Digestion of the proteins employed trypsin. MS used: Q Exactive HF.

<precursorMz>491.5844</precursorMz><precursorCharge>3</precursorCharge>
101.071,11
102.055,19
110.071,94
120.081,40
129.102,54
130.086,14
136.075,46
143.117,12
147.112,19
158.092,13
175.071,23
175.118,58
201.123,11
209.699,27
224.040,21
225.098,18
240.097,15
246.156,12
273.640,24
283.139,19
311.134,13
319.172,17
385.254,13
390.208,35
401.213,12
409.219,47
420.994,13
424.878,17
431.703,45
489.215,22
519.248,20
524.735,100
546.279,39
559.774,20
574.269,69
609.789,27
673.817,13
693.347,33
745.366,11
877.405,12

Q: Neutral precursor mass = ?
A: M = (m/z − 1.00728) × 3 = 1471.731 Da.

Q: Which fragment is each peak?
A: y1 +R at 175.12, y2 +A at 246.16, y3 +Y at 409.22, y4 +H at 546.28, y4++ at 273.64, y5 +F at 693.35, y10+++ at 424.88, b2 +LS at 201.12, y1-NH3 at 158.09, y9-NH3++ at 559.77, immonium Q at 101.07, immonium H at 110.07, immonium F at 120.08, immonium Y at 136.08

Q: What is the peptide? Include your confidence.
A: LSHQQSVFHYAR (99%)